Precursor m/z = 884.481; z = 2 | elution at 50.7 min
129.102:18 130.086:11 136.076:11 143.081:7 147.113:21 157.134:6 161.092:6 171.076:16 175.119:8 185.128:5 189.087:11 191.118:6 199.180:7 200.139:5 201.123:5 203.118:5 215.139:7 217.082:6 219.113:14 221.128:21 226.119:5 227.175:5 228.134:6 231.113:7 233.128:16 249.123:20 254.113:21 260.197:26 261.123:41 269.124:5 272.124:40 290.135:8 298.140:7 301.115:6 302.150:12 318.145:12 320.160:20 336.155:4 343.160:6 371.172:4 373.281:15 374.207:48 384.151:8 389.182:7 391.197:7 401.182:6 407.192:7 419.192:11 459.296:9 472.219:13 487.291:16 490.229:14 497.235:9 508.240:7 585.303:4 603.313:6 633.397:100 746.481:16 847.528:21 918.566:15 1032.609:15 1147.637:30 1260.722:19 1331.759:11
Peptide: TSTFALN(deam)NATLPYIIK [good, 95%]
Calculated mass: 1766.9455 Da | Bonds covered: 13 of 15 | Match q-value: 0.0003 | Taxon: Aliivibrio salmonicida | Neutral mass: 1766.947 Da | Order not shown by the fragments: T1-S2, P12-Y13
Fragment ions: 633.40 y5, 374.21 int LPY, 261.12 int PY, 272.12 b3-H2O, 1147.64 y10, 260.20 y2, 221.13 int TF-CO, 147.11 y1, 847.53 y7, 320.16 int TFA, 249.12 int TF, 1260.72 y11, 129.10 y1-H2O, 171.08 b2-H2O, 487.29 int LPYI, 746.48 y6, 233.13 int PY-CO, 1032.61 y9, 373.28 y3, 918.57 y8, 219.11 int FA, 490.23 b5-H2O, 318.15 int STF-H2O, 302.15 int TFA-H2O, 1331.76 y12, 419.19 b4-H2O, 136.08 immonium Y, 189.09 b2, 130.09 y1-NH3, 290.14 b3, 407.19 int STFA, 199.18 int II-CO, 508.24 b5, 215.14 int TL, 231.11 int TF-H2O, 191.12 int FA-CO, 157.13 int AL-CO, 161.09 a2, 301.12 int N(deam)NA, 343.16 int LN(deam)N, 603.31 b6-H2O, 185.13 int AL, 227.18 int II, 336.16 int STF

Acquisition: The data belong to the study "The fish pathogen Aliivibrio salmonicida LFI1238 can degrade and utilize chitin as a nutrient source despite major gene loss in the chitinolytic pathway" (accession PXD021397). Sample source (organism): Aliivibrio salmonicida LFI1238. Sample details: strain: LFI1238; medium: minimal medium with 1% beta-chitin as sole carbon source; time: mid-exponential phase. The protease used was trypsin. Measured on Q Exactive (HCD).